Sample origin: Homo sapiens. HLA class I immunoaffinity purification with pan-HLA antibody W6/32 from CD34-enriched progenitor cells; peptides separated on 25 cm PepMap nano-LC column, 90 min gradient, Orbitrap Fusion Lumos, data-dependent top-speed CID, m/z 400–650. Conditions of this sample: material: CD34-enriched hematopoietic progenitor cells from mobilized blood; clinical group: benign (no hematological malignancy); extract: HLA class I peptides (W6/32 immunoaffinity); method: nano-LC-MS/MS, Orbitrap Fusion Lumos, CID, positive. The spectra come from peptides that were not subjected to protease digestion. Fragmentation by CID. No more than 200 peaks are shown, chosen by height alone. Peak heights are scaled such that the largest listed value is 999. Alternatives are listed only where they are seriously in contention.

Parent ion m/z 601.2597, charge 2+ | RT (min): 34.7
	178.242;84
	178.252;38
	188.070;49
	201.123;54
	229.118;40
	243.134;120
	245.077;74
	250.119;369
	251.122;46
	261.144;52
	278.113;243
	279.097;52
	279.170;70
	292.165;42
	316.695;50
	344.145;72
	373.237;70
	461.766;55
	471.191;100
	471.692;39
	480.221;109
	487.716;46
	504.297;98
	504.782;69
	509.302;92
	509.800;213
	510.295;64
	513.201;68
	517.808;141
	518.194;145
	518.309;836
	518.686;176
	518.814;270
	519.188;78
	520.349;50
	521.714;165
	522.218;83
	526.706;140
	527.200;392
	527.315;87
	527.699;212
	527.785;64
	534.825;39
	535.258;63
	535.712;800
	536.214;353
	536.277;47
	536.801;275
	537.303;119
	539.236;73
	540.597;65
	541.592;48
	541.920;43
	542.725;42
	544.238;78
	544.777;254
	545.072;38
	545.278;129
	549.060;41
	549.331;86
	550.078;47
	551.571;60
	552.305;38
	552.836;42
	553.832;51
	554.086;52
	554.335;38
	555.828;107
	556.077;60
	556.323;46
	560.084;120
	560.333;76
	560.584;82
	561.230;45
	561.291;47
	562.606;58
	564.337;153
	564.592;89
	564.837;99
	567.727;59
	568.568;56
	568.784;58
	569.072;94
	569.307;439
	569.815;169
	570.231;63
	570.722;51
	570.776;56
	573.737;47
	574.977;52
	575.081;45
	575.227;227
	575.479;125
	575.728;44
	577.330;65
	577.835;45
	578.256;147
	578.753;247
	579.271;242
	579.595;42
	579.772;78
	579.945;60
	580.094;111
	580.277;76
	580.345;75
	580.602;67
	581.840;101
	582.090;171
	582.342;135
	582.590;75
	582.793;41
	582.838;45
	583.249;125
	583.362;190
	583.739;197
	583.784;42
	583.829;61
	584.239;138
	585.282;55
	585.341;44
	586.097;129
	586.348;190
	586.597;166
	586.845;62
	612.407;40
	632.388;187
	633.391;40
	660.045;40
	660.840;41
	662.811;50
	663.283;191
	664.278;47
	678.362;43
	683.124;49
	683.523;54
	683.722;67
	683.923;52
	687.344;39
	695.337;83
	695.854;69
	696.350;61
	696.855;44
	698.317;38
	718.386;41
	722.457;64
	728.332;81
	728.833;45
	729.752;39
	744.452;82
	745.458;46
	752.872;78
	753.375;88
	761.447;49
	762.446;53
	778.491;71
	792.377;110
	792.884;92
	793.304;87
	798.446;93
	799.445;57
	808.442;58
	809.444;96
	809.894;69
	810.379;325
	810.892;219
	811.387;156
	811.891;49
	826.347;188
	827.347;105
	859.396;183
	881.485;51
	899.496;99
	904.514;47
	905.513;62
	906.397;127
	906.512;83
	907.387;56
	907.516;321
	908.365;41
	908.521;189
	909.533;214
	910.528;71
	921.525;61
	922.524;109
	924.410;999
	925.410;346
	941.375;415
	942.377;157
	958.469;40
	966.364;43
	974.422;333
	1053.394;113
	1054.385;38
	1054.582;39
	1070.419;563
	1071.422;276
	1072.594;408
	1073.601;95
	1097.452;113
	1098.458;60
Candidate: NYNDRYDEI
How sure: very strong
Precursor error: +0.1 ppm
Explained intensity: 28%
Backbone bonds with an ion: 7 of 8
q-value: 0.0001
Source protein: Large ribosomal subunit protein eL8 (RPL7A, P62424)
Position in protein: 225-233
Organism: Homo sapiens
Order not fixed by the main ion series: N3-D4
Labelled peaks:
- 261.144: y2+ +EI
- 539.236: y4+ +YD
- 695.337: y5+ +R
- 924.410: y7+ +ND
- 544.238: y8++ +Y
- 278.113: b2+ +NY
- 663.283: b5+ +NDR
- 826.347: b6+ +Y
- 941.375: b7+ +D
- 471.191: b7++
- 1070.419: b8+ +E
- 535.712: b8++
- 243.134: y2-H2O+
- 906.397: y7-H2O+
- 907.387: y7-NH3+
- 1053.394: b8-NH3+
- 526.706: b8-H2O++
- 527.200: b8-NH3++
- 250.119: a2+
- 251.122: a2+ iso1
- 471.692: b7++ iso1
- 527.699: b8-NH3++ iso1
- 536.214: b8++ iso1
- 827.347: b6+ iso1
- 925.410: y7+ iso1
- 942.377: b7+ iso1
- 1071.422: b8+ iso1